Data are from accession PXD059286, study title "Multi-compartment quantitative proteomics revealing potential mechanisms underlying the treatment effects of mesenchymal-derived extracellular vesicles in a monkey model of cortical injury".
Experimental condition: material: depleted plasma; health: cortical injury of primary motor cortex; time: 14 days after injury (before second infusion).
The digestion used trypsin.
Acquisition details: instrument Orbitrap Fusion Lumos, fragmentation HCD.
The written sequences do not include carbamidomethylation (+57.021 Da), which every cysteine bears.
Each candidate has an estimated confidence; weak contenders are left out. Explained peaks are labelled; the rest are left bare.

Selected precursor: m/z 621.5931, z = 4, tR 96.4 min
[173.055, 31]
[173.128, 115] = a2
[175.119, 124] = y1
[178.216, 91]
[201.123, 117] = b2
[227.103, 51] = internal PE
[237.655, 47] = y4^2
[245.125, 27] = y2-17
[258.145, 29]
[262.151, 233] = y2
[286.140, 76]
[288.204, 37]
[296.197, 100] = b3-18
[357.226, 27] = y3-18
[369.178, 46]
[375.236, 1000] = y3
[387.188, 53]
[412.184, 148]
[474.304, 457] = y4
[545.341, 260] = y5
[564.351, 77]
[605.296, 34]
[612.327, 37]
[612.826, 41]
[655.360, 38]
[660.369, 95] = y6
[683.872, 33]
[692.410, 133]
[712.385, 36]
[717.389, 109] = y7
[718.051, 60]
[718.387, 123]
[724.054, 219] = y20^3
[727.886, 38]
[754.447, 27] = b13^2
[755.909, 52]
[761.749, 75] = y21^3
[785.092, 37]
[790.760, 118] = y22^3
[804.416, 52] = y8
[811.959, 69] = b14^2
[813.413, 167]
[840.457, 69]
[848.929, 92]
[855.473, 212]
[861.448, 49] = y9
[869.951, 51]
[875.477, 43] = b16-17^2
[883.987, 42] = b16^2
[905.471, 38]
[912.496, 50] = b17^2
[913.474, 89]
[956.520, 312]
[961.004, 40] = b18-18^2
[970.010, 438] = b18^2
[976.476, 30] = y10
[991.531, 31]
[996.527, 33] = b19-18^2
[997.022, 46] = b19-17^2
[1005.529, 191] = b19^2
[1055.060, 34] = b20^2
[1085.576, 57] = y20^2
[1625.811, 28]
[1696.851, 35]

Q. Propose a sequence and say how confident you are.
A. ISLPESLKRIQIEDGSGDAVLSR (prob. 0.99)
Probable co-eluting peptide: DGLTYQYLIR (2+), giving b2 173.06, b3 286.14, y2 288.20, b4 387.19, y4 564.35, y5 692.41, y6 855.47, y7 956.52